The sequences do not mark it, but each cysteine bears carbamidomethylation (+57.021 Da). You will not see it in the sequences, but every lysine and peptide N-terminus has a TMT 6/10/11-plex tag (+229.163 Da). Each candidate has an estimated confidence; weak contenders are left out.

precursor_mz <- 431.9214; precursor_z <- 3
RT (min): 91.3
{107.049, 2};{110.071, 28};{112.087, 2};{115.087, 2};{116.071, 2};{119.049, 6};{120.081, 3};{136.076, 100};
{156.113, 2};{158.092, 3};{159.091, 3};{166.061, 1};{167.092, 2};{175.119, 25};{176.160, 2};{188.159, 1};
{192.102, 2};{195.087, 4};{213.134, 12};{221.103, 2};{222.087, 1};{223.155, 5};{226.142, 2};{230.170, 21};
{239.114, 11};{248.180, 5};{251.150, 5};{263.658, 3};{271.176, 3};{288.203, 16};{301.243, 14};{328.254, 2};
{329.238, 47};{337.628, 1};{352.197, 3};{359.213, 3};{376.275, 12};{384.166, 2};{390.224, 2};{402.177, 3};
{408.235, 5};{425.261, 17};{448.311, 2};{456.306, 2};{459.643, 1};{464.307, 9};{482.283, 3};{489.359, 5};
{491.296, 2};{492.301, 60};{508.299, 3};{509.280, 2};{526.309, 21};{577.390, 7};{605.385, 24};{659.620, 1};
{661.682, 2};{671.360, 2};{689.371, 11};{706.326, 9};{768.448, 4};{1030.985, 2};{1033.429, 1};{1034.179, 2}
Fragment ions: 175.119: y1 +R | 288.203: y2 +L | 425.261: y3 +H | 213.134: y3²⁺ | 526.309: y4 +T | 263.658: y4²⁺ | 689.371: y5 +Y | 329.238: b1 +V | 492.301: b2 +Y | 605.385: b3 +L | 768.448: b4 +Y | 158.092: y1-NH3 | 271.176: y2-NH3 | 408.235: y3-NH3 | 508.299: y4-H2O | 509.280: y4-NH3 | 671.360: y5-H2O | 301.243: a1 | 464.307: a2 | 577.390: a3 | 221.103: int(TH-H2O) | 223.155: int(HL-CO) | 239.114: int(TH) | 251.150: int(HL) | 352.197: int(THL) | 384.166: int(YTH-H2O) | 402.177: int(YTH) | 110.071: imm(H) | 112.087: imm(R-NH3) | 136.076: imm(Y) | 230.170: whole tag
Call: VYLYTHLR
Estimated probability: 99%
Competing matches: nothing close
Mods: only the fixed ones; Intensity explained: 84%; Bond coverage: 7 of 7; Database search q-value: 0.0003; Measured neutral mass: 1292.742 Da

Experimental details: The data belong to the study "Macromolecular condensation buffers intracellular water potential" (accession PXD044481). The specimen is from Mus musculus. Recorded for this sample: material: primary lung fibroblasts; tmt channels: control, hypoosmotic, hyperosmotic, low temperature, high temperature (duplicates) mixed in one run. Digestion of the proteins employed trypsin. Fragmentation: HCD; instrument: Q Exactive.